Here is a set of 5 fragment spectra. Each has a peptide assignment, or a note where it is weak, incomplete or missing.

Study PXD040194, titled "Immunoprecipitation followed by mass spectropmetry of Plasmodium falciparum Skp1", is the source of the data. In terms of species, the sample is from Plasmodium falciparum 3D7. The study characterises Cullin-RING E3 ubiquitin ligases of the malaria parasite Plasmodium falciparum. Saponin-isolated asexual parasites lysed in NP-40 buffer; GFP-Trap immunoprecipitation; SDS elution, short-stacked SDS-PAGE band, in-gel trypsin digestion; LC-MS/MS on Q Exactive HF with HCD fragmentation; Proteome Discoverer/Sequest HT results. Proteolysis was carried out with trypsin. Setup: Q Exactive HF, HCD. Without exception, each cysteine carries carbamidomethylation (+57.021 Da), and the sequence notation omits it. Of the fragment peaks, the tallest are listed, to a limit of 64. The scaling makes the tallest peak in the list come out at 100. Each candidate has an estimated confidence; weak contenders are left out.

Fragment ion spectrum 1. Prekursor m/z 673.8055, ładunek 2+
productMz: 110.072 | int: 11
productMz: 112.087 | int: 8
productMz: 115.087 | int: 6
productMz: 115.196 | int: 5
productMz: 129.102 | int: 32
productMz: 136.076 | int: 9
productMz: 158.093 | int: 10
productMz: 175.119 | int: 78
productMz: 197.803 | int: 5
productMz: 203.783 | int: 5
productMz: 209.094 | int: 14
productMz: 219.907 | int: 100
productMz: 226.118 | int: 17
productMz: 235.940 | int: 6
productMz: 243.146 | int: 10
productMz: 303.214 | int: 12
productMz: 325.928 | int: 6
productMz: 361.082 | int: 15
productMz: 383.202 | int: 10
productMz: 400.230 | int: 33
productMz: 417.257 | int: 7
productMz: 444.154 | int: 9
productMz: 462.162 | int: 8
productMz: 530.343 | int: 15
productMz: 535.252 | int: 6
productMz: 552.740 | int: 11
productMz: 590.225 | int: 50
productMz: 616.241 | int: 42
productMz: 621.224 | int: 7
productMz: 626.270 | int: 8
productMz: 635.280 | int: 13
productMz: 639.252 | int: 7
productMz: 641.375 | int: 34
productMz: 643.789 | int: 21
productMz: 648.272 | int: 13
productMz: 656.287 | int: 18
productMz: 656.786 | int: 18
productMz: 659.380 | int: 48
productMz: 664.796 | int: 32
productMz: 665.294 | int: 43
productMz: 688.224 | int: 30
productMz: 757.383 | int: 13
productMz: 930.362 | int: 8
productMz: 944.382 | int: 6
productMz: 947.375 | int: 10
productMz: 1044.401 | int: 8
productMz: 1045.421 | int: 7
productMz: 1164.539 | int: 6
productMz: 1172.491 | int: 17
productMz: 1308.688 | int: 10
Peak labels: 175.119 is y1 +R, 303.214 is y2 +K, 417.257 is y3 +N, 530.343 is y4 +I, 659.380 is y5 +E, 552.740 is y8++ +YED[+37.9469], 243.146 is b2 +NK, 535.252 is b4 +YE, 688.224 is b5 +D[+37.9469], 930.362 is b7 +EI, 1044.401 is b8 +N, 1172.491 is b9 +K, 158.093 is y1-NH3, 400.230 is y3-NH3, 641.375 is y5-H2O, 226.118 is b2-NH3, 664.796 is p-H2O++, 665.294 is p-NH3++, 112.087 is imm R-NH3, 136.076 is imm Y
Hits: {"NKYEDEINKR + a calcium ion in place of two protons (+37.947 Da) (site open)": "90%"}

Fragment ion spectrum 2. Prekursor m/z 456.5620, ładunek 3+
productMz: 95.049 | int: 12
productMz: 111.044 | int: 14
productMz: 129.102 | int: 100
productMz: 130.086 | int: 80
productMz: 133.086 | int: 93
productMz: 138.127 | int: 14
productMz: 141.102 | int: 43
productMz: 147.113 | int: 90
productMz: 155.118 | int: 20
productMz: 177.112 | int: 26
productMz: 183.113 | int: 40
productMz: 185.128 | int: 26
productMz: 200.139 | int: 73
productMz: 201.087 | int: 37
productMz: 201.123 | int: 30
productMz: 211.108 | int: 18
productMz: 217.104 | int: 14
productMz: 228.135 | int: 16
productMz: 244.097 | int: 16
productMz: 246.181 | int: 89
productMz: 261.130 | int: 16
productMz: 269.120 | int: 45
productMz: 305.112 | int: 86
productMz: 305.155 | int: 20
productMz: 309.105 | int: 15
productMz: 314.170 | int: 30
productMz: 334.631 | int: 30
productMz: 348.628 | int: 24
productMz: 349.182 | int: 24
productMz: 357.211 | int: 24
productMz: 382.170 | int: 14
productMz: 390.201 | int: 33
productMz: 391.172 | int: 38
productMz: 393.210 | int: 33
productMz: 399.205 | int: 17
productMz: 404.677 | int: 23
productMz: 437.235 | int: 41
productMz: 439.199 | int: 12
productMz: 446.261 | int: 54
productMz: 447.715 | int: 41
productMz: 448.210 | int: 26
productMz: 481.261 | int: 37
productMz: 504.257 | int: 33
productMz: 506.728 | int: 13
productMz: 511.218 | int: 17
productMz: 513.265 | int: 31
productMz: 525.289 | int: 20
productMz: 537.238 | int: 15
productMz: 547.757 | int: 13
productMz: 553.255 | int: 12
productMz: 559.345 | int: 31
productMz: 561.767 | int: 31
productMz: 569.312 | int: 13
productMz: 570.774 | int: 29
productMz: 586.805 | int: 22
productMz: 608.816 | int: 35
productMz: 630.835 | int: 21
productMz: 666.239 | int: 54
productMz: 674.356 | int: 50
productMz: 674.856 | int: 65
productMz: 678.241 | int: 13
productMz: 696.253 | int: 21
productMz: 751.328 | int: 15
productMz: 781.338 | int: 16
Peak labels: -
Hits: no peptide assigned

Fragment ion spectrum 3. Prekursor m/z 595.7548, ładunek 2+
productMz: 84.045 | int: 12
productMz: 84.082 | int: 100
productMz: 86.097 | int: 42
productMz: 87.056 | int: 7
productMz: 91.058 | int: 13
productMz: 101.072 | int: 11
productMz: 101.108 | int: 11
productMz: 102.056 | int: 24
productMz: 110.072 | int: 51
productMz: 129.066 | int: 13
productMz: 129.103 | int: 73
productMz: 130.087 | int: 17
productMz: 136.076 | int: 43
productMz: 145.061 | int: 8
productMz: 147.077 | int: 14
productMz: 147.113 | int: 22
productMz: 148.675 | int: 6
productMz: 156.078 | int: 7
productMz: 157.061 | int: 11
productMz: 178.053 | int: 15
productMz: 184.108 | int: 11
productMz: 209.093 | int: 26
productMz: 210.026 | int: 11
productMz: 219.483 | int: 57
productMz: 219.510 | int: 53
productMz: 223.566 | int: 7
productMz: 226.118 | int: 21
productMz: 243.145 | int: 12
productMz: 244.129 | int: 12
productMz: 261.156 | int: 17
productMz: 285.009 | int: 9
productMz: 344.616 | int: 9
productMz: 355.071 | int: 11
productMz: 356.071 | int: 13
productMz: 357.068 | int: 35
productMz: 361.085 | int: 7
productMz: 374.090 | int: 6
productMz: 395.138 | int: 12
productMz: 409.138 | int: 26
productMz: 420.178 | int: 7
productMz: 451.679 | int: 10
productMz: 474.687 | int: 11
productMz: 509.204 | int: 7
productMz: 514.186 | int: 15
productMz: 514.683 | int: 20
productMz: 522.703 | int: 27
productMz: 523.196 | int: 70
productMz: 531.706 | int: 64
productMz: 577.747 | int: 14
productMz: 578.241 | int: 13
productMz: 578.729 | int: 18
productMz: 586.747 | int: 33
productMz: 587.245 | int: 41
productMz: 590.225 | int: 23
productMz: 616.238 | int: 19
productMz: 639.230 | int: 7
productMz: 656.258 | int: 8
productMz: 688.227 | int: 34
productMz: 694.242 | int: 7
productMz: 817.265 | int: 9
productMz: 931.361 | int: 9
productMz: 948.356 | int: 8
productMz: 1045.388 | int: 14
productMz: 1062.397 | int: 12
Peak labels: 147.113 is y1 +K, 261.156 is y2 +N, 656.258 is y5 +D[+37.9469]EI, 948.356 is y7 +YE, 474.687 is y7++, 243.145 is b2 +NK, 688.227 is b5 +YED[+37.9469], 344.616 is b5++, 817.265 is b6 +E, 409.138 is b6++, 522.703 is b8++ +IN, 129.103 is y1-H2O, 130.087 is y1-NH3, 244.129 is y2-NH3, 639.230 is y5-NH3, 226.118 is b2-NH3, 514.186 is b8-NH3++, 87.056 is a1, 586.747 is p-H2O++, 587.245 is p-NH3++, 84.045 is imm E-H2O, 84.082 is imm K-NH3, 86.097 is imm L/I, 101.108 is imm K, 102.056 is imm E, 136.076 is imm Y
Hits: {"NKYEDEINK, carrying a calcium ion in place of two protons (+37.947 Da) at an undetermined site": "90%"}

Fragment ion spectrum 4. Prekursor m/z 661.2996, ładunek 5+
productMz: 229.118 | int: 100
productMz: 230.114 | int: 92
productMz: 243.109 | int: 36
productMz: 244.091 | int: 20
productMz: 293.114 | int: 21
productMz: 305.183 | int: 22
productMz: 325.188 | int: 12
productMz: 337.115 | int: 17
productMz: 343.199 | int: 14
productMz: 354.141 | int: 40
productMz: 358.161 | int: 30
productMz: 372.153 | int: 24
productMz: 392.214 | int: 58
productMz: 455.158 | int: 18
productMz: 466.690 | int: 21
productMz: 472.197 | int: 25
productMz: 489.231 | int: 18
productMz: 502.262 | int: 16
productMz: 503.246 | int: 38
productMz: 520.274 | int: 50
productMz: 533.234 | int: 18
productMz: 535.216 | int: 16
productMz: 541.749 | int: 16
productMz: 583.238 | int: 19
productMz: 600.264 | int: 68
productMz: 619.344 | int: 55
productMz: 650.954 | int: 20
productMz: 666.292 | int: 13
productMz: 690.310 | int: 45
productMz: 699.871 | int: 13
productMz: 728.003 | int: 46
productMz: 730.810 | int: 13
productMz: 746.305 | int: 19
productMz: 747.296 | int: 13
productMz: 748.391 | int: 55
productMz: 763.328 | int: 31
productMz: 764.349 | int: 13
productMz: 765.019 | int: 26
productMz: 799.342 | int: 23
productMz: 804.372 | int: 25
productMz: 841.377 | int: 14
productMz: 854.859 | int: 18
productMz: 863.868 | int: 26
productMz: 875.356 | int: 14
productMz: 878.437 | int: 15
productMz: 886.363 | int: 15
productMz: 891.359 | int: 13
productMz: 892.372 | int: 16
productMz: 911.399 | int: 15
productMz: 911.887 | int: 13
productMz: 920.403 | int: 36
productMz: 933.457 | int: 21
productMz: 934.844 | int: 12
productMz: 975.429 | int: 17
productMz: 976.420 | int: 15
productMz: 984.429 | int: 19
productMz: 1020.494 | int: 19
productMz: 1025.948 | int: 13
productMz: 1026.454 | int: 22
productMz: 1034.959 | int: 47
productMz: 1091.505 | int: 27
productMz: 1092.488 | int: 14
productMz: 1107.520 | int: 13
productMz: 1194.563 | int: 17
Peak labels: 305.183 is y3 +SAK, 392.214 is y4 +S, 520.274 is y5 +Q, 619.344 is y6 +V, 748.391 is y7 +E, 933.457 is y9 +GQ, 1020.494 is y10 +S, 1107.520 is y11 +S, 1194.563 is y12 +S, 730.810 is y14++ +E[+37.9559]V, 799.342 is y15++ +H, 533.234 is y15+++, 863.868 is y16++ +E, 920.403 is y17++ +I, 984.429 is y18++ +Q, 1034.959 is y19++ +T, 690.310 is y19+++, 1091.505 is y20++ +I, 728.003 is y20+++, 804.372 is y22+++ +TQ, 229.118 is b2 +DI, 358.161 is b3 +E, 472.197 is b4 +N, 600.264 is b5 +Q, 763.328 is b6 +Y, 892.372 is b7 +E, 502.262 is y5-H2O, 503.246 is y5-NH3, 854.859 is y16-H2O++, 911.399 is y17-H2O++, 911.887 is y17-NH3++, 975.429 is y18-H2O++, 1025.948 is y19-H2O++, 1026.454 is y19-NH3++, 583.238 is b5-NH3, 746.305 is b6-NH3, 875.356 is b7-NH3, 230.114 is internal TQ, 243.109 is internal NQ, 244.091 is internal EN, 293.114 is internal YE, 325.188 is internal TQI-H2O, 343.199 is internal TQI, 354.141 is internal ENQ-H2O, 372.153 is internal ENQ, 535.216 is internal ENQY
Hits: {"DIENQYETQITQIEHEVSSSGQEVQSSAK, carrying a potassium ion in place of a proton (+37.956 Da) at an undetermined site": "90%"}

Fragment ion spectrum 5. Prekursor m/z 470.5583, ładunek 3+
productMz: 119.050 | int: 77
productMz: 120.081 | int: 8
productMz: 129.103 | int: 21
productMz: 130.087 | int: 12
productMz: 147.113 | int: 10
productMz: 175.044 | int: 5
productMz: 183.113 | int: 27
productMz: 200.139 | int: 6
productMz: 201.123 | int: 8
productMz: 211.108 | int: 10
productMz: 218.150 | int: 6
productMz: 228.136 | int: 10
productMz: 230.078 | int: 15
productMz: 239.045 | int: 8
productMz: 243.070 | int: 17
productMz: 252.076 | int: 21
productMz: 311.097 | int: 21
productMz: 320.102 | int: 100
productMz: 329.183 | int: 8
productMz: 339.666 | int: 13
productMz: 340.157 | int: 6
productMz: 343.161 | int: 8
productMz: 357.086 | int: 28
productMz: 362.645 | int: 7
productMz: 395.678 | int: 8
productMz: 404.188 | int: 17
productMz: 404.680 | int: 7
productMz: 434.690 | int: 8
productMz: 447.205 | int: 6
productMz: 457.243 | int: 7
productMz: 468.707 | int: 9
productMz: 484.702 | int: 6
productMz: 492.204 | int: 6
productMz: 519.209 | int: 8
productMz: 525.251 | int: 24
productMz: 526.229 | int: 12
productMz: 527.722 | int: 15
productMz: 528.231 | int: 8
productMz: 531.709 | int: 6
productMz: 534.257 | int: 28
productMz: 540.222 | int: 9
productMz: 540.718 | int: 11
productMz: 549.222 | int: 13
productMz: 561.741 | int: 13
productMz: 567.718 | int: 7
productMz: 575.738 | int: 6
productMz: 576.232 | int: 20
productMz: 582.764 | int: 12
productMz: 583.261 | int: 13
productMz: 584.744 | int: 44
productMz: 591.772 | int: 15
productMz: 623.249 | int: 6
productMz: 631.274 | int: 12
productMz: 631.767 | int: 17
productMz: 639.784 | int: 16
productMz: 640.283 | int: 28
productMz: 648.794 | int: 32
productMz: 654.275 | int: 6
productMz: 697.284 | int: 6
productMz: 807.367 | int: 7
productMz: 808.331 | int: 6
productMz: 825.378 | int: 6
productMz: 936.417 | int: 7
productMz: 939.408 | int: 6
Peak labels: 147.113 is y1 +K, 218.150 is y2 +A, 825.378 is y7, 534.257 is y9++ +LE, 591.772 is y10++ +D, 648.794 is y11++ +N, 228.136 is b2 +LN, 343.161 is b3 +D, 129.103 is y1-H2O, 130.087 is y1-NH3, 201.123 is y2-NH3, 329.183 is y3-NH3, 457.243 is y4-NH3, 807.367 is y7-H2O, 404.188 is y7-H2O++, 404.680 is y7-NH3++, 468.707 is y8-H2O++, 525.251 is y9-H2O++, 582.764 is y10-H2O++, 583.261 is y10-NH3++, 639.784 is y11-H2O++, 640.283 is y11-NH3++, 211.108 is b2-NH3, 200.139 is a2
Hits: {"LNDLEEALQQAK with a calcium ion in place of two protons (+37.947 Da); the site is not settled": "90%"}